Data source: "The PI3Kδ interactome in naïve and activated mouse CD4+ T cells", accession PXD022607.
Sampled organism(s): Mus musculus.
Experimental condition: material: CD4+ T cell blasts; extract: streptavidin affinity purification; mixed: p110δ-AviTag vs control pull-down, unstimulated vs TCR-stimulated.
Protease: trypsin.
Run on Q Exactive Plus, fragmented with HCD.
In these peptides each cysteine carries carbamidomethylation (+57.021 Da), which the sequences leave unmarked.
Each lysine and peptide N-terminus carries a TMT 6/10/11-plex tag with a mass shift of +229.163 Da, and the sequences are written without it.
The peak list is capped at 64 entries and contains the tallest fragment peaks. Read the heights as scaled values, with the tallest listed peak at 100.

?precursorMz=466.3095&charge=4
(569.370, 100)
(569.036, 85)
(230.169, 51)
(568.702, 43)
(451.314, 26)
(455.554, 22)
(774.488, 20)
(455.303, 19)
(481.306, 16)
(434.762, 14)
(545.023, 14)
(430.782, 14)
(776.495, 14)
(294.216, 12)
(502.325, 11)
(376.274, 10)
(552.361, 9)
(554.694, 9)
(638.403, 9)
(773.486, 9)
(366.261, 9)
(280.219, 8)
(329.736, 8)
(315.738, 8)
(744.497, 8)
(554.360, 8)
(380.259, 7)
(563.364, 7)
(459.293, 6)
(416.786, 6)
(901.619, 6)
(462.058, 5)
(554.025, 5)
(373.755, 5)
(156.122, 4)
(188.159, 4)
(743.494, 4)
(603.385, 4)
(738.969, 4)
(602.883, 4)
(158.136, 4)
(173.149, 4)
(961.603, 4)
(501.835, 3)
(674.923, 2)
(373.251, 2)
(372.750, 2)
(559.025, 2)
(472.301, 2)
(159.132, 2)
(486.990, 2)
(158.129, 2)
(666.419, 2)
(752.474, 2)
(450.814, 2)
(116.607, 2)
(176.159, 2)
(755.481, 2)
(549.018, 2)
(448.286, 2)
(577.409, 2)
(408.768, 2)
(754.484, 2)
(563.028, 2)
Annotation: 376.274: y1 +K, 901.619: y4 +PAK, 451.314: y4(2+), 501.835: y5(2+) +T, 552.361: y6(2+) +T, 602.883: y7(2+) +T, 638.403: y8(2+) +A, 294.216: b1(2+) +K, 329.736: b2(2+) +A, 380.259: b3(2+) +T, 430.782: b4(2+) +T, 961.603: b5 +T, 481.306: b5(2+), 472.301: b5-H2O(2+), 230.169: whole tag, 603.385: y7(2+) 13C
Sequence: KATTTPAKK
ID confidence: 99%
Mods: only the fixed ones; Theoretical neutral mass: 1861.2172 Da; Mass error: -4.5 ppm; Share of listed intensity explained: 27%; Stretches of unproven order: P6-K8